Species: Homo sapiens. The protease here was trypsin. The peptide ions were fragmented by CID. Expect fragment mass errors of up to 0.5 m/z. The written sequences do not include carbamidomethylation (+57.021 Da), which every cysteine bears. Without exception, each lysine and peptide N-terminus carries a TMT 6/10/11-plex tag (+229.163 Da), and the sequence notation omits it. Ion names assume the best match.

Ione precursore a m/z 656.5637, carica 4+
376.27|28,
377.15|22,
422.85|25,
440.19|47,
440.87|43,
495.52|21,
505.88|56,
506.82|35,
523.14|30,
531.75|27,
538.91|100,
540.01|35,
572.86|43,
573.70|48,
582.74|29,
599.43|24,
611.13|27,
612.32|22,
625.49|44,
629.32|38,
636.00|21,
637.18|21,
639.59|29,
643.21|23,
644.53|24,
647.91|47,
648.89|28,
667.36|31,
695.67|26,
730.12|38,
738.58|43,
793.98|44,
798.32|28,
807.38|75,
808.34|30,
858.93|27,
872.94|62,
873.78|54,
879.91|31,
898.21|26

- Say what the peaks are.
  y1 (376.27) | y3 (667.36) | y12++ (858.93) | b12++ (807.38) | b13++ (872.94) | b12-H2O++ (798.32)

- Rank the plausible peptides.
  TSEDNMTHMVTHMPDQYK
Assignment confidence: 99%

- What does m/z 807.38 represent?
  The peak at m/z 807.38 comes from b12++, that is, the first 12 residues (TSEDNMTHMVTH), charge 2+.

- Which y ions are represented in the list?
  y1, y3 and y12.

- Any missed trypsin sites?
  None present.